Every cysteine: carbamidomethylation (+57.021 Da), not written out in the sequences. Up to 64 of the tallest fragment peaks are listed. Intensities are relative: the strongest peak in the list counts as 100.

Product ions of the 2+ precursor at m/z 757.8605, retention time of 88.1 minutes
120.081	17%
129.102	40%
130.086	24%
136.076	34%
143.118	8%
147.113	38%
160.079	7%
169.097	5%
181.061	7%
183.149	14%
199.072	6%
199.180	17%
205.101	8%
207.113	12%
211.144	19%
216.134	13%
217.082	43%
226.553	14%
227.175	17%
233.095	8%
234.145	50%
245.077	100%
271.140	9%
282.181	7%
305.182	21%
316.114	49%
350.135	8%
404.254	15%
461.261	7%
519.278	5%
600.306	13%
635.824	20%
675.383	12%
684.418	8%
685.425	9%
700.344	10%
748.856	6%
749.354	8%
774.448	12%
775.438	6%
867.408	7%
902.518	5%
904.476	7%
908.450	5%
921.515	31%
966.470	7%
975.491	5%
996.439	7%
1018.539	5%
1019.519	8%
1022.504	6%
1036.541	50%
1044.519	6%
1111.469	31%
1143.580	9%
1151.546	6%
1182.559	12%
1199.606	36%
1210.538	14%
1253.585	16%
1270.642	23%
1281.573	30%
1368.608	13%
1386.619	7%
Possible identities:
1. DEAYDFVRDVASK: 0.99
Modified residues: none
Monoisotopic mass: 1513.7049 Da
Precursor error: +1.0 ppm
Share of listed intensity explained: 75%
Organism: Fervidobacterium pennivorans
Neutral mass: 1513.706 Da
Order not fixed by the main ion series: none
Fragment assignments:
* 245.077 = b2
* 1036.541 = y9
* 234.145 = y2
* 316.114 = b3
* 217.082 = a2
* 129.102 = y1-18
* 147.113 = y1
* 1199.606 = y10
* 136.076 = immonium Y
* 921.515 = y8
* 1111.469 = b9
* 1281.573 = b11
* 130.086 = y1-17
* 1270.642 = y11
* 305.182 = y3
* 635.824 = y11^2
* 120.081 = immonium F
* 1253.585 = a11
* 404.254 = y4
* 1210.538 = b10
* 1368.608 = b12
* 600.306 = y10^2
* 216.134 = y2-18
* 675.383 = y6
* 774.448 = y7
* 700.344 = y12^2
* 350.135 = int AYD
* 1019.519 = y9-17
* 749.354 = p-17^2
* 461.261 = y8^2
* 996.439 = b8
* 748.856 = p-18^2
* 1018.539 = y9-18
* 519.278 = y5

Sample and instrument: The material is from Fervidobacterium pennivorans DSM 9078. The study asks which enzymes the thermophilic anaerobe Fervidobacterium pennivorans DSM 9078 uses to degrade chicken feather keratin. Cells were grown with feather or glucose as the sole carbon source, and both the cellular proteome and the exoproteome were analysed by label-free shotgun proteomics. Sample details: strain: DSM 9078; genome: CP003260. Digested with trypsin. Mass spectrometer: Orbitrap Exploris 480.